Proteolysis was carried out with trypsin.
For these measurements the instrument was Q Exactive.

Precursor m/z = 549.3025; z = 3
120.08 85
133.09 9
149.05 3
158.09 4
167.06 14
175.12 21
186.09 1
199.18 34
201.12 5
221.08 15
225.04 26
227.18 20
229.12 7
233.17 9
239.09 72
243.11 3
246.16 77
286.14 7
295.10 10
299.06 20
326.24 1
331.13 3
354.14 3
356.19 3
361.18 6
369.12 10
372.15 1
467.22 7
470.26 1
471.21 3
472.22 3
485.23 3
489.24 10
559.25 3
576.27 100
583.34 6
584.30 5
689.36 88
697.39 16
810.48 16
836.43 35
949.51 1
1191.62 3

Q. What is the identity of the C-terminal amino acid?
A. R, that is, arginine.

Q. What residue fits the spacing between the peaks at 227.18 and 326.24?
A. Subtraction gives 99.06, which matches the residue mass of valine (V) (99.07).

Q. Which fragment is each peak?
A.
175.12 → y1
246.16 → y2
361.18 → y3
489.24 → y4
576.27 → y5
689.36 → y6
836.43 → y7
949.51 → y8
1191.62 → y11
227.18 → b2
326.24 → b3
583.34 → b6
697.39 → b7
810.48 → b8
158.09 → y1-NH3
472.22 → y4-NH3
559.25 → y5-NH3
199.18 → a2
186.09 → internal AN
201.12 → internal IS
229.12 → internal VE
243.11 → internal GAN
286.14 → internal VEG
331.13 → internal SQD
356.19 → internal GANL
372.15 → internal EGAN
120.08 → immonium F

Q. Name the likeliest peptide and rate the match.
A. IIVEGANLFISQDAR [0.99]

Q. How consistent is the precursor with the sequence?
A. Theoretical m/z 549.3018; mass error +1.3 ppm.

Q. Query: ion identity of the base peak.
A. mz=576.27; ion=y5; description=the last 5 residues (SQDAR), charge 1+

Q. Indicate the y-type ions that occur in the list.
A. y1, y2, y3, y4, y5, y6, y7, y8 and y11.

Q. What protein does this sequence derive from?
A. NAD-specific glutamate dehydrogenase (LMXM_15_1010, E9AQA0), residues 813 to 827.